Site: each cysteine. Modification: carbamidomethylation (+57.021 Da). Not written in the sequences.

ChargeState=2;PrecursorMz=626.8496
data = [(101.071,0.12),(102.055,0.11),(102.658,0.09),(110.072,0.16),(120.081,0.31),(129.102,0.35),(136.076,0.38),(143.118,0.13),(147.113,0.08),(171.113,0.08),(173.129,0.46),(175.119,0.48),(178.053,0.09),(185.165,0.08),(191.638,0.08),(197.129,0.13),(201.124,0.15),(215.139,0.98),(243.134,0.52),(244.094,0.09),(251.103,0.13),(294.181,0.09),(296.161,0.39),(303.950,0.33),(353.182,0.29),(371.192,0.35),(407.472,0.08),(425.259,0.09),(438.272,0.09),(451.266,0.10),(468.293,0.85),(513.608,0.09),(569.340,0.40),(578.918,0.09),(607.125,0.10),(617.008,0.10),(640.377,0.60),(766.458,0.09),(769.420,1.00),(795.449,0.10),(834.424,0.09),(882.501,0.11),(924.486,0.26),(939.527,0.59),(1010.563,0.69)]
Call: EIAGLEATPPVR (0.99)
Modifications: none
Formula: C55H93N15O18
Precursor mass error: +1.9 ppm
Intensity explained: 66%
Bond coverage: 8 of 11
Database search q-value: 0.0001
From protein: Inactive tyrosine-protein kinase PEAK1 (Peak1, Q69Z38)
Location: 156-167
Observed mass: 1251.685 Da
Peak identities: 102.055 is a1, 143.118 is internal GL-CO, 171.113 is internal GL, 175.119 is y1, 197.129 is internal PV, 215.139 is a2, 243.134 is b2, 294.181 is internal PPV, 296.161 is b3-H2O, 353.182 is b4-H2O, 371.192 is b4, 451.266 is y4-NH3, 468.293 is y4, 569.340 is y5, 640.377 is y6, 769.420 is y7, 882.501 is y8, 939.527 is y9, 1010.563 is y10

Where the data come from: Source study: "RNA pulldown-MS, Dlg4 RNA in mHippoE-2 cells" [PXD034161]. In terms of species, the sample is from Mus musculus. Experimental condition: strain: mHippoE-2; material: hippocampal cell line lysate; extract: RNA pulldown, streptavidin-agarose, biotin elution. Proteolysis: trypsin. The instrument in this experiment was Q Exactive HF.